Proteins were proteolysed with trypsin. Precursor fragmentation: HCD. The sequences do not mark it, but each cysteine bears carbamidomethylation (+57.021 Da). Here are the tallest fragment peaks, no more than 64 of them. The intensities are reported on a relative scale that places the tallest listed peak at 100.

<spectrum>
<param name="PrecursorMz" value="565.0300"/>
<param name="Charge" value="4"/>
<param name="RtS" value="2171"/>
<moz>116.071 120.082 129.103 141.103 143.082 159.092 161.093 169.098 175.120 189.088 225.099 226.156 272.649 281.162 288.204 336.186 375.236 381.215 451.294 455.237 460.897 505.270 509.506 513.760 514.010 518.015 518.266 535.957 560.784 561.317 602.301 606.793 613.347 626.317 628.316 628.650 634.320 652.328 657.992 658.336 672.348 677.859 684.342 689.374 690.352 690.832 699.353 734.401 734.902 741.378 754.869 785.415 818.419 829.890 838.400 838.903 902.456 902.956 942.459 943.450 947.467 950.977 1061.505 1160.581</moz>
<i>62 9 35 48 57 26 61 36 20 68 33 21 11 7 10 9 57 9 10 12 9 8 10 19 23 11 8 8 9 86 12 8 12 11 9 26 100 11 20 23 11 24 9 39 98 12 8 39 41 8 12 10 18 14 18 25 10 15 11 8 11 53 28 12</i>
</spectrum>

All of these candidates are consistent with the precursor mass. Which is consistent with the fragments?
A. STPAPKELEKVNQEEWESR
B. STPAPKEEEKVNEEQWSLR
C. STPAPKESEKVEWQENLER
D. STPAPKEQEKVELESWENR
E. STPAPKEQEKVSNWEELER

Answer: B
Matching b and y ions: 8 for A, 16 for B, 8 for C, 8 for D and 8 for E.

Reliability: 0.90
Annotated peaks: 634.32 y15^3; 690.35 y17^3; 561.32 y4; 189.09 b2; 161.09 a2; 375.24 y3; 950.98 y15^2; 141.10 internal PA-CO; 689.37 y5; 169.10 internal PA; 1061.51 y8; 159.09 W immonium; 838.90 y13^2+i; 226.16 internal PK; 175.12 y1; 818.42 y6; 838.40 y13^2; 902.96 y14^2+i; 829.89 y13-NH3^2; 1160.58 y9; 652.33 internal PAPKEE; 518.02 y17^4; 947.47 y7; 672.35 y5-NH3; 272.65 y4-NH3^2; 942.46 y15-NH3^2; 902.46 y14^2; 288.20 y2; 336.19 y5-H2O^2; 741.38 internal PKEEEK; 518.27 y17^4+i; 281.16 y4^2